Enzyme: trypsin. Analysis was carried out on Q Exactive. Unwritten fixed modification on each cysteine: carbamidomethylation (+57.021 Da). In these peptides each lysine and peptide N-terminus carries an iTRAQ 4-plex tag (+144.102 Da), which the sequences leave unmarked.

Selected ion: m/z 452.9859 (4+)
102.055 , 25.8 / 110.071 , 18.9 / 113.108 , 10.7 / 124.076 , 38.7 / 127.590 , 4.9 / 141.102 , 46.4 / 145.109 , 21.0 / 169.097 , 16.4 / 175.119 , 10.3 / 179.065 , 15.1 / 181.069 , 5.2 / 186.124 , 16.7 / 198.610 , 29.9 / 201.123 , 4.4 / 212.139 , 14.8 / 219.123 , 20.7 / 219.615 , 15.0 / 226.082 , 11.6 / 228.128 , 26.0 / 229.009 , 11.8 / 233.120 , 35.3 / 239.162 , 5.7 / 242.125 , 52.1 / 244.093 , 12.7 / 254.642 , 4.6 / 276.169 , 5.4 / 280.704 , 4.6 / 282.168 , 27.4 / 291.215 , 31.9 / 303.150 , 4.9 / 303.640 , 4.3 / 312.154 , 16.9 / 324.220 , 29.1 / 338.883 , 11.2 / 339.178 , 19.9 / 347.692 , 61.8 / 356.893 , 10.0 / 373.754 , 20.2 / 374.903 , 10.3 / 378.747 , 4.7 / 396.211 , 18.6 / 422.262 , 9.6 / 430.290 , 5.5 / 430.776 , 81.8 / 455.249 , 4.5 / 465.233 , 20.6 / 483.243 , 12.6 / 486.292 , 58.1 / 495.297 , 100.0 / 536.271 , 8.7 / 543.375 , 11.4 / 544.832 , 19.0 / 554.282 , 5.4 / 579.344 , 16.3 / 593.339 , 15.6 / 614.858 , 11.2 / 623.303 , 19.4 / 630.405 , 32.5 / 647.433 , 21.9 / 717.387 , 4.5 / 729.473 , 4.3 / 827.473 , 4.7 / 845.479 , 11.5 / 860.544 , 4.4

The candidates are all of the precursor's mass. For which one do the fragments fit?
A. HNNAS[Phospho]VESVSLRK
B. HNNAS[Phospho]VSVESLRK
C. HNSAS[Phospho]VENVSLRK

Candidate C.

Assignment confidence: 99%
Peak annotations:
291.215 y1
280.704 y3++
647.433 y4
324.220 y4++
373.754 y5++
860.544 y6
430.776 y6++
495.297 y7++
544.832 y8++
282.168 b1
396.211 b2
198.610 b2++
483.243 b3
242.125 b3++
554.282 b4
430.290 y2-NH3
543.375 y3-NH3
630.405 y4-NH3
729.473 y5-NH3
422.262 y6-NH3++
486.292 y7-H2O++
579.344 y9-H3PO4++
614.858 y10-H3PO4++
465.233 b3-H2O
233.120 b3-H2O++
536.271 b4-H2O
623.303 b5-H3PO4
312.154 b5-H3PO4++
455.249 a3
201.123 int(SL)
226.082 int(EN-H2O)
244.093 int(EN)
102.055 immonium E
110.071 immonium H
145.109 tag ion